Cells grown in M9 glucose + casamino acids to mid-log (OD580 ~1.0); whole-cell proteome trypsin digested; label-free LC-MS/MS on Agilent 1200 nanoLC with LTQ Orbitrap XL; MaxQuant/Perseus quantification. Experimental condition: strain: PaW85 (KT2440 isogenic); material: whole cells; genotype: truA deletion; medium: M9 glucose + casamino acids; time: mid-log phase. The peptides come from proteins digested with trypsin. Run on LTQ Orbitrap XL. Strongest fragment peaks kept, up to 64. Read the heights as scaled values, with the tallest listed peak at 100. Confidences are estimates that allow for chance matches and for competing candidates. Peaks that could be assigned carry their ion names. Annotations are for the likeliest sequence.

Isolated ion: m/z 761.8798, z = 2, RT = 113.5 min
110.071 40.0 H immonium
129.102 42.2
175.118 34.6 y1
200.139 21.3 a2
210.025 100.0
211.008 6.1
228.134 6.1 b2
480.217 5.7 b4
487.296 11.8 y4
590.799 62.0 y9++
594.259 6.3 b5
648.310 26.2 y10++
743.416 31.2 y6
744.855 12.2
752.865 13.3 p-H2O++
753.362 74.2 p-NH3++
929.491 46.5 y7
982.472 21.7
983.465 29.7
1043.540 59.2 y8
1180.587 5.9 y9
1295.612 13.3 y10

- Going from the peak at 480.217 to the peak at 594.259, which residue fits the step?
  Spacing 114.042 -> asparagine (N), residue mass 114.043.

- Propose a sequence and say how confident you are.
  NLDHNWQQALQR
Match probability: 99%
Not ruled out: nothing close

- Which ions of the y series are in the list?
  y1, y4, y6, y7, y8, y9 and y10.